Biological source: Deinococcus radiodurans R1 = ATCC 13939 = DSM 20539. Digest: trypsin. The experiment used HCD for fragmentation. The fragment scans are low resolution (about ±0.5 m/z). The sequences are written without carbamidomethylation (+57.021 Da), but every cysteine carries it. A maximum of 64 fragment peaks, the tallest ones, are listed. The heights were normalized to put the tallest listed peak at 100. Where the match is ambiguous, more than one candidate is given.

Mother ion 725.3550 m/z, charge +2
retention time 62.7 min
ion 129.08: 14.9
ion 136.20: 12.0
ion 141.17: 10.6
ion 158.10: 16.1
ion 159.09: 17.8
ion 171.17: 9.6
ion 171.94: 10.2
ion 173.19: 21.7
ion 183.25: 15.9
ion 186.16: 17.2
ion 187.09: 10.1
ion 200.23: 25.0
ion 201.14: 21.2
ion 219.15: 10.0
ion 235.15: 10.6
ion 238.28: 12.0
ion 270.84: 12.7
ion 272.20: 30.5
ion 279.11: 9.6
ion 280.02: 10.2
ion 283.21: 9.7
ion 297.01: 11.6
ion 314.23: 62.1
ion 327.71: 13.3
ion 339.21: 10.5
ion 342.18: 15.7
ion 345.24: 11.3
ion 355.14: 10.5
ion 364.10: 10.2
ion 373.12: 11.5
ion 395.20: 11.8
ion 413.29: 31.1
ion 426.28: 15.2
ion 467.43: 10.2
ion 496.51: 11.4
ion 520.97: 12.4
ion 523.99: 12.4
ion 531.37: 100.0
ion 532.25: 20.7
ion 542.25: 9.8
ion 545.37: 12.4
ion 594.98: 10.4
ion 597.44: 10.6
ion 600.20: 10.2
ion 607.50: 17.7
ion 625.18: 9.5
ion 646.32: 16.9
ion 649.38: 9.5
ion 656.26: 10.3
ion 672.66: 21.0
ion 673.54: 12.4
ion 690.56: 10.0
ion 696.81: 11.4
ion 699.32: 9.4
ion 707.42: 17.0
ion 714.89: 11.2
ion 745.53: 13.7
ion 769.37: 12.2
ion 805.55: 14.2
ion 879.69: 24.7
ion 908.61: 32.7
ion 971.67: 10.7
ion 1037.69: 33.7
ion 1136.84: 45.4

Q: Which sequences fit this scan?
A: NAQVEYVDPTWK
Match confidence: secure
Next best: none

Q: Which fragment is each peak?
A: y1-H2O 129.08 | imm(Y) 136.20 | a2 158.10 | imm(W) 159.09 | b2 186.16 | b3 314.23 | b4-H2O 395.20 | b4 413.29 | y4 531.37 | y4 M+1 532.25 | b5 542.25 | y5 646.32 | y6 745.53 | y7 908.61 | y8 1037.69 | y9 1136.84

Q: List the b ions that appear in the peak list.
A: b2, b3, b4 and b5.

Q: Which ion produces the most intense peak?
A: The peak at m/z 531.37 is the ion y4, which here means the last 4 residues (PTWK), charge 1+.

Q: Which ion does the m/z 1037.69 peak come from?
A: The peak at m/z 1037.69 belongs to y8, i.e. the last 8 residues (EYVDPTWK), charge 1+.

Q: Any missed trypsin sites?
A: No missed sites.